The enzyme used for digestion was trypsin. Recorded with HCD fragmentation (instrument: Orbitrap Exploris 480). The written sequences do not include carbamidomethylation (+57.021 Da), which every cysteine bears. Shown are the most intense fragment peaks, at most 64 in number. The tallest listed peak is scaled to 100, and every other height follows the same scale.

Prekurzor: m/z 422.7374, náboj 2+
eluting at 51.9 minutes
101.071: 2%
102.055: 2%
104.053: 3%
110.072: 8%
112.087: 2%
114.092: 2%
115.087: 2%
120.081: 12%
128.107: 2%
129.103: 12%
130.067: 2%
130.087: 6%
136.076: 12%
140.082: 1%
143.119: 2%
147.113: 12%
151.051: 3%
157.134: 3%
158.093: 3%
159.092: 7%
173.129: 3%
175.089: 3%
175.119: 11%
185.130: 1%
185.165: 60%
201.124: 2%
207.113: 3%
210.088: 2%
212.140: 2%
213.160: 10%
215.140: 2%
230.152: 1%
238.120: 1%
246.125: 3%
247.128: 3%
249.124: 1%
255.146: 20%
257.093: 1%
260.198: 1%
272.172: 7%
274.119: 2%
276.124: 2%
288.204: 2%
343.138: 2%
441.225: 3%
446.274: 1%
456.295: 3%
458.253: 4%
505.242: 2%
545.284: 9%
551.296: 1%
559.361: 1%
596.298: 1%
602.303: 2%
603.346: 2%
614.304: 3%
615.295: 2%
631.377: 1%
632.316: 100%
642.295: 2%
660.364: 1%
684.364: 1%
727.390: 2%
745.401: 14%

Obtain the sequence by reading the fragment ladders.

Neutral mass 843.460 Da (precursor m/z 422.7374, 2+).

y ladder as read from the C-terminus, with water plus a proton (19.018) as the base:
y1 175.119: +156.101 = R
y2 272.172: +97.053 = P
y3 458.253: +186.081 = W
y4 545.284: +87.031 = S
y5 632.316: +87.032 = S
y6 745.401: +113.085 = L/I
From the final y ion to the full peptide (MH+): 99.07 = V

So the match is VISSWPR, and its mass works out to 843.460 Da. The ladders do not distinguish L from I.

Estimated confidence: 0.99
Ion assignments:
  112.087 Imm-R-NH3
  158.093 y1-NH3
  159.092 Imm-W
  173.129 IS-CO internal
  175.119 y1
  185.165 a2
  201.124 IS internal
  213.160 b2
  246.125 SW-CO internal
  255.146 y2-NH3
  272.172 y2
  274.119 SW internal
  441.225 y3-NH3
  458.253 y3
  545.284 y4
  614.304 y5-H2O
  615.295 y5-NH3
  632.316 y5
  727.390 y6-H2O
  745.401 y6